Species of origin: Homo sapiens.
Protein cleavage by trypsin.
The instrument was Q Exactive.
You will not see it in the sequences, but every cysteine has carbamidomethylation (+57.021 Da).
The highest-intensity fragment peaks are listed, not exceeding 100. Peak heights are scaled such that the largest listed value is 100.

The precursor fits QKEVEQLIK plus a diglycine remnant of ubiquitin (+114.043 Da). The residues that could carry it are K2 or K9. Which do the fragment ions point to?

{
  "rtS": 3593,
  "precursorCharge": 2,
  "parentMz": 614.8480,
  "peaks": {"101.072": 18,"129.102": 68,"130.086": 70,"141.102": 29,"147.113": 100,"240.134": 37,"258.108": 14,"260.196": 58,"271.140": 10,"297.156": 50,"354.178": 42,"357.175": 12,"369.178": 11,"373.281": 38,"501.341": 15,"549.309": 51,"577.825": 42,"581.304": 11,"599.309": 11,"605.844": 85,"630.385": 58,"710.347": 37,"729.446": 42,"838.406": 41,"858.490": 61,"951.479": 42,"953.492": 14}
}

There is a fit between y1 at 147.113, y2 at 260.196 and y7 at 858.490 and K2, and none between y1 at 147.113, y2 at 260.196 and y7 at 858.490 and K9. Result: site K2, QK(gg)EVEQLIK.

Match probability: 99%
Interpreted peaks:
101.07  a1
129.10  y1-H2O
130.09  y1-NH3
147.11  y1
258.11  internal EQ
260.20  y2
354.18  b2-NH3
357.18  internal VEQ
373.28  y3
501.34  y4
581.30  b4-H2O
599.31  b4
605.84  prec-H2O++
630.39  y5
710.35  b5-H2O
729.45  y6
838.41  b6-H2O
858.49  y7
951.48  b7-H2O